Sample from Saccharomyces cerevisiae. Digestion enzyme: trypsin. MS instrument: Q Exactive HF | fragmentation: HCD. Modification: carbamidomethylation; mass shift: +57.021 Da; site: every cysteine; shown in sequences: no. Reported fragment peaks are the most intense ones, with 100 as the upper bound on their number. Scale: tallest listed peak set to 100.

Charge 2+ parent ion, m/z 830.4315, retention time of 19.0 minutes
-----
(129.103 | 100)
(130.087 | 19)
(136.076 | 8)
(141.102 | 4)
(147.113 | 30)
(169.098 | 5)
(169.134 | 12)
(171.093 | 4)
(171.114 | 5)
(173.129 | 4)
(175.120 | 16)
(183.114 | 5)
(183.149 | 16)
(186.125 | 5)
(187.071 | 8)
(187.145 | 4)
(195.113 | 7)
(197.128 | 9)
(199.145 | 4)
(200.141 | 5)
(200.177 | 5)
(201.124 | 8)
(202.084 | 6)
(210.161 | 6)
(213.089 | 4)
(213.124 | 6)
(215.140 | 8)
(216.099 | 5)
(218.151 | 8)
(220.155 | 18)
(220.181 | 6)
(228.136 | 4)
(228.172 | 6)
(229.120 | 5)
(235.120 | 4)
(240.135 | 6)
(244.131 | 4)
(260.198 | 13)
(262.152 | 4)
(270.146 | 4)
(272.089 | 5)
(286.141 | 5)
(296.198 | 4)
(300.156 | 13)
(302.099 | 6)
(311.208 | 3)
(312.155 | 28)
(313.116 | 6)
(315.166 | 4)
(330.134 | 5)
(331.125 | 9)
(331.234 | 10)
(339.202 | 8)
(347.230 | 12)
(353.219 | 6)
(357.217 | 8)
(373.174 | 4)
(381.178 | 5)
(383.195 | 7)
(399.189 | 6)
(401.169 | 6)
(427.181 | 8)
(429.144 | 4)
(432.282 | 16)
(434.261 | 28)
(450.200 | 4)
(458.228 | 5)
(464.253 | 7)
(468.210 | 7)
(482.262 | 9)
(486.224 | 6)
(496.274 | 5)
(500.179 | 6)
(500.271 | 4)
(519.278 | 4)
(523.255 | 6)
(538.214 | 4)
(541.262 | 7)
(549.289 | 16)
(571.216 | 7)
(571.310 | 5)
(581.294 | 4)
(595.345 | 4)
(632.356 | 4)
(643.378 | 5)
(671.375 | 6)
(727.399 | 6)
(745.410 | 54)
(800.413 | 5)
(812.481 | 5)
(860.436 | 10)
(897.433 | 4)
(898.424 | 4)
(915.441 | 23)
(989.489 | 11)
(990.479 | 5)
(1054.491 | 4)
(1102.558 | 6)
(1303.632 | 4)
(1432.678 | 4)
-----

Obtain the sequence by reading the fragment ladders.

At charge 2+, a precursor m/z of 830.4315 gives a neutral mass of 1658.848 Da.

y-ion ladder, read starting at the C-terminus, from H2O plus a proton (19.018):
y1 147.113: +128.095 = K
y2 260.198: +113.085 = L/I
y3 347.230: +87.032 = S
y4 434.261: +87.031 = S
y5 549.289: +115.028 = D
y7 745.410: +196.121 = possibly P + V (order not shown)
y8 860.436: +115.026 = D
y9 989.489: +129.053 = E
y10 1102.558: +113.069 = L/I
y12 1303.632: +201.074 = possibly N + S (order not shown)
y13 1432.678: +129.046 = E
Whole peptide (MH+) minus the last y ion: 227.18 = possibly K + V (order not shown)

b ions, from the N-terminus, starting at a proton (1.007):
b2 228.172: +227.165 = possibly K + V (order not shown)
b3 357.217: +129.045 = E
b? 671.375: +314.158 = possibly K + W (order not shown)
b? 800.413: +129.038 = E
b? 915.441: +115.028 = D

So far the sequence reads <gap 227.165>E<gap 201.074>LED<gap 196.121>DSSLK, with masses in place of the unread parts. I and L are not distinguished.

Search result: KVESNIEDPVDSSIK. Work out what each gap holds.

227.165 = KV (calculated 227.163)
201.074 = SN (calculated 201.075)
196.121 = PV (calculated 196.121)
The whole peptide comes to 1658.836 Da, against 1658.848 measured.

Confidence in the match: 99%
Peak identities: 129.103 [y1-H2O] | 745.410 [y7] | 147.113 [y1] | 434.261 [y4] | 312.155 [DPV internal] | 915.441 [b8] | 130.087 [y1-NH3] | 549.289 [y5] | 260.198 [y2] | 347.230 [y3] | 989.489 [y9] | 860.436 [y8] | 331.125 [ESN internal] | 357.217 [b3] | 427.181 [DPVD internal] | 339.202 [b3-H2O] | 541.262 [b5-NH3] | 210.161 [b2-H2O] | 313.116 [ESN-H2O internal] | 727.399 [y7-H2O] | 671.375 [b6] | 399.189 [PVDS internal] | 1102.558 [y10] | 228.172 [b2] | 458.228 [b8^2] | 643.378 [a6] | 800.413 [b7] | 200.177 [a2] | 315.166 [SNI internal] | 1432.678 [y13] | 898.424 [b8-NH3] | 1303.632 [y12] | 897.433 [b8-H2O]